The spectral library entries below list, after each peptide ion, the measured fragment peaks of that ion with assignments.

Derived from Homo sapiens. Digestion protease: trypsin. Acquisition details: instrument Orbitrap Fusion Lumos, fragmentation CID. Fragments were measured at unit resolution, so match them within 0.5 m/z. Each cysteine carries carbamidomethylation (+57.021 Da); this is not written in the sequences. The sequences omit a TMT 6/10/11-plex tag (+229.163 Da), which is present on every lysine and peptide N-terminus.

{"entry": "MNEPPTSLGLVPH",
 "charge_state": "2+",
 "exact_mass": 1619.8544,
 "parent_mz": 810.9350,
 "masses": [235.2,236.1,253.1,254.1,352.2,376.3,476.0,485.0,518.8,532.6,541.6,550.9,561.3,570.1,576.4,579.1,604.4,605.4,617.9,625.6,635.2,635.9,667.4,668.4,676.3,685.2,701.5,723.3,733.7,762.1,765.5,766.5,775.6,778.7,779.6,780.6,781.5,783.7,784.5,787.7,788.5,789.3,790.2,791.3,793.6,794.6,796.0,800.5,802.6,986.5,987.5,1017.7,1018.6,1099.6,1100.6,1156.6,1157.7,1269.7,1270.8,1341.8,1368.9,1369.8,1371.0],
 "heights": [5,1,11,2,1,2,4,3,1,2,6,1,1,2,1,17,8,4,1,1,1,6,2,1,1,2,2,1,1,1,1,2,1,2,8,3,13,1,1,30,1,2,3,1,2,1,1,2,6,1,1,1,3,1,3,2,5,2,9,1,21,100,3],
 "ion": ["y2-H2O","","y2","","","","","","","","","","","","","","b3","b3 isotope","","","","","","","","","","","","","","","","","","","b5-NH3","","","","","","","","","","","","","","","","","","","b9","","b10","","","b11","",""]}
Match confidence: 0.99

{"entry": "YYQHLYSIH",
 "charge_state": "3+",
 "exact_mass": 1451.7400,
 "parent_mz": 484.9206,
 "masses": [156.1,251.1,269.2,336.4,342.6,345.3,346.2,356.2,376.3,378.2,385.3,388.7,389.4,393.3,397.2,402.4,410.7,411.3,415.8,446.5,453.8,459.2,460.5,463.4,464.2,464.9,466.9,467.8,468.9,469.8,473.1,475.0,475.9,479.1,501.3,505.4,519.3,520.2,522.5,535.3,549.3,556.3,573.4,575.4,583.9,592.9,596.4,614.4,626.4,632.4,633.4,635.5,639.7,640.4,648.6,649.5,658.4,668.5,683.8,684.5,685.4,726.9,769.4,821.4],
 "heights": [22,3,3,2,2,3,3,7,4,3,22,4,3,3,16,7,3,100,3,2,14,6,3,3,2,5,11,68,3,19,10,2,7,25,5,3,57,2,2,6,34,8,9,2,80,33,2,4,7,51,2,6,2,53,2,12,5,2,2,59,4,2,13,12],
 "ion": ["y1","","y2","","","","","y3","","","y6 2+","","","b1","","","","b4 2+","","","","","","","","","","b5 2+","","","","","","prec-H2O 3+","y4-H2O","","y4","y4 isotope","","","b6 2+","b2","","","b7-H2O 2+","b7 2+","","y5-H2O","","y5","y5 isotope","","","b8-H2O 2+","","b8 2+","","","","b3","b3 isotope","","y6","b4"]}
Match confidence: 0.99